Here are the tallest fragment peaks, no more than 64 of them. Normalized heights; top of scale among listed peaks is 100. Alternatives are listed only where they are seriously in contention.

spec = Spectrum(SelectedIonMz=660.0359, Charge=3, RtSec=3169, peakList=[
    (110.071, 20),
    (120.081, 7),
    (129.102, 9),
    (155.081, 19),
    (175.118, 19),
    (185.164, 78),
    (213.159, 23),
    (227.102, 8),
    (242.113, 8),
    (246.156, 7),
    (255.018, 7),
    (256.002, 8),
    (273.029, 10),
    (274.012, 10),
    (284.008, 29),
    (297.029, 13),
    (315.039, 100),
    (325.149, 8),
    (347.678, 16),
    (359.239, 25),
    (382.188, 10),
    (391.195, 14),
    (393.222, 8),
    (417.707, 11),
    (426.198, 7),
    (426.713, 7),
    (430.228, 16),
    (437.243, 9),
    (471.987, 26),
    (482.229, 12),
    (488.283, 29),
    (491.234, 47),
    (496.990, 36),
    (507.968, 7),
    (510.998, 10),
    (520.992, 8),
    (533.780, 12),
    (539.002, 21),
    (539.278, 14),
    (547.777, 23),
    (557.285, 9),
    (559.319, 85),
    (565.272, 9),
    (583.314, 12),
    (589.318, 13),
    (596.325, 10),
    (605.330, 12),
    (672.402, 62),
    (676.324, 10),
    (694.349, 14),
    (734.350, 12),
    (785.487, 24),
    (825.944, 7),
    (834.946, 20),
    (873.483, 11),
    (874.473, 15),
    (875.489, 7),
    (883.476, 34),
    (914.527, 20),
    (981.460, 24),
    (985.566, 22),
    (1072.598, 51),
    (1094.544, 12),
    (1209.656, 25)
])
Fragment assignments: y1 +R = 175.118, y2 +A = 246.156, y3 +I = 359.239, y4 +E = 488.283, y5 +A = 559.319, y6 +L = 672.402, y7 +I = 785.487, y8 +E = 914.527, y9 +A = 985.566, y10 +S = 1072.598, y11 +H = 1209.656, y11++ = 605.330, y16++ = 834.946, y17++ +P = 883.476, y17+++ = 589.318, b2 +LV = 213.159, y11-H2O++ = 596.325, y16-H2O++ = 825.944, y17-H2O++ = 874.473, a2 = 185.164, internal PG = 155.081, internal PGS = 242.113, imm(H) = 110.071
Matches:
1) LVPGSTTLHSAEILAEIAR - confident
Modifications: none
Molecular formula: C87H148N24O28
Backbone bonds with an ion: 13 of 18
Protein: Anamorsin (CIAPIN1, Q6FI81)
Residues: 67-85
Observed mass: 1977.086 Da
Order not fixed by the main ion series: L1-V2, G4-L8

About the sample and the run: The specimen is from Homo sapiens. For these spectra the fragmentation method was HCD.